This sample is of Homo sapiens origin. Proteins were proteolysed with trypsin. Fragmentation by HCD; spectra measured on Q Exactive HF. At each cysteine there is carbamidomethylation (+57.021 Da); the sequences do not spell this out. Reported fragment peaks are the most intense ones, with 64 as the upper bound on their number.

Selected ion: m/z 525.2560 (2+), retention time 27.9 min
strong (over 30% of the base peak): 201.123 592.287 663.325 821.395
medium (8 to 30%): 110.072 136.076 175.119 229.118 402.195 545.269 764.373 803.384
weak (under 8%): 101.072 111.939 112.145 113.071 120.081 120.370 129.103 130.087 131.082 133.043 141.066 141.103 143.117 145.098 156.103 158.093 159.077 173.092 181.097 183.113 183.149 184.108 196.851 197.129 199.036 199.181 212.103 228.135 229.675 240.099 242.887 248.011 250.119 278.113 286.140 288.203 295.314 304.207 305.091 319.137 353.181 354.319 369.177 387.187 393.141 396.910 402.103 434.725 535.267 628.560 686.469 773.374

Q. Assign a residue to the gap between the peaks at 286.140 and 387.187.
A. Spacing 101.047 -> threonine (T), residue mass 101.048.

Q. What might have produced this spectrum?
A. DLGTAGSCLR
Probability: 0.99
Alternative assignments: none close

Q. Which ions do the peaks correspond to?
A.
- 131.082: int GT-CO
- 133.043: immonium C(cam)
- 141.066: int GT-H2O
- 145.098: int TA-CO
- 158.093: y1-NH3
- 159.077: int GT
- 173.092: int TA
- 175.119: y1
- 201.123: a2
- 229.118: b2
- 286.140: b3
- 288.203: y2
- 305.091: int GSC
- 369.177: b4-H2O
- 387.187: b4
- 402.195: y8-H2O++
- 535.267: y4
- 592.287: y5
- 663.325: y6
- 764.373: y7
- 803.384: y8-H2O
- 821.395: y8

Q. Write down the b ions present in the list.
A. b2, b3 and b4.

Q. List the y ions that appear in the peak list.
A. y1, y2, y4, y5, y6, y7 and y8.

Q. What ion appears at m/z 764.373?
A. The signal at m/z 764.373 is annotated y7: the last 7 residues (TAGSCLR), charge 1+.